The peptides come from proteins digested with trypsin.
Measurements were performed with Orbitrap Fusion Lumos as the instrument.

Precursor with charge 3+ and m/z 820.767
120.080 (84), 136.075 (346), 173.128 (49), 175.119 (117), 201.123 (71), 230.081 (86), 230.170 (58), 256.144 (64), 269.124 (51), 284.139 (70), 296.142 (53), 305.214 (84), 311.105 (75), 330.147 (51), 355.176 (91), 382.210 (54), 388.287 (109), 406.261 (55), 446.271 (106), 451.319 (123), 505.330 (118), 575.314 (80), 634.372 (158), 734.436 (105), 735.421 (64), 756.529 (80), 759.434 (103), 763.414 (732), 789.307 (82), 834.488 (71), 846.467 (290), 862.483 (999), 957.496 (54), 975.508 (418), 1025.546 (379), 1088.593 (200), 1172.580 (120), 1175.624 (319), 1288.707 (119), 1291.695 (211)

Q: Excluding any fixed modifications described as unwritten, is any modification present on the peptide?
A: Yes. Modification entry: a TMTpro tag on the N-terminus and oxidation on M7.

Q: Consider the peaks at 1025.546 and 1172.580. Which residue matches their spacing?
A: gap=147.034; residue=methionine (M) with oxidation; residue mass=147.035

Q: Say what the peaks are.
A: 175.119 (y1 +R), 446.271 (y4 +VTA), 575.314 (y5 +E), 759.434 (y7 +LA), 846.467 (y8 +S), 975.508 (y9 +E), 1088.593 (y10 +I), 1175.624 (y11 +S), 1288.707 (y12 +L), 406.261 (b1 +[TMTpro]-T), 505.330 (b2 +V), 634.372 (b3 +E), 763.414 (b4 +E), 862.483 (b5 +V), 1025.546 (b6 +Y), 1172.580 (b7 +M[Oxidation]), 957.496 (y9-H2O), 735.421 (a4), 834.488 (a5), 173.128 (int(LS-CO)), 201.123 (int(LS)), 311.105 (int(YM[Oxidation])), 136.075 (imm. Y), 305.214 (intact tag)

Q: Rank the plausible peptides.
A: [TMTpro]-TVEEVYM[Oxidation]LSIESLAEVTAR 99%